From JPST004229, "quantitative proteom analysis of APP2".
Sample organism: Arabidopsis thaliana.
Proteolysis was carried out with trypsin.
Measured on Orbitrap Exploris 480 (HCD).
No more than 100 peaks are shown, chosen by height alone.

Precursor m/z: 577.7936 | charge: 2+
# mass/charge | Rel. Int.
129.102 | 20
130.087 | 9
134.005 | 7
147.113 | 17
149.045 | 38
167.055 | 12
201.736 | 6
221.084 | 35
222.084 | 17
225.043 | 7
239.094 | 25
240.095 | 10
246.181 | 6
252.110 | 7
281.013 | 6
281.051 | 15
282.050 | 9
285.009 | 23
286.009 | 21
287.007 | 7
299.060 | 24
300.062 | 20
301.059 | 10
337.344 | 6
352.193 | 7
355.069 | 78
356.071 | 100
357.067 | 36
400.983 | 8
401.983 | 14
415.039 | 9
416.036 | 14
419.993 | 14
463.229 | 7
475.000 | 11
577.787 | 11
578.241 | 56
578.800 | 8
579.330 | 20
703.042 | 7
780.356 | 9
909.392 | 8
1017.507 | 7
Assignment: HNSIQAEEVK
Assignment confidence: 90%
PTMs: none
Elemental formula: C48H79N15O18
Precursor error: -0.1 ppm
Measured neutral mass: 1153.573 Da
Order not fixed by the main ion series: S3-E7
Ion assignments: y1 147.113; y2 246.181; y9 1017.507; b2 252.110; b7 780.356; b8 909.392; y1-H2O 129.102; y1-NH3 130.087; parent++ 577.787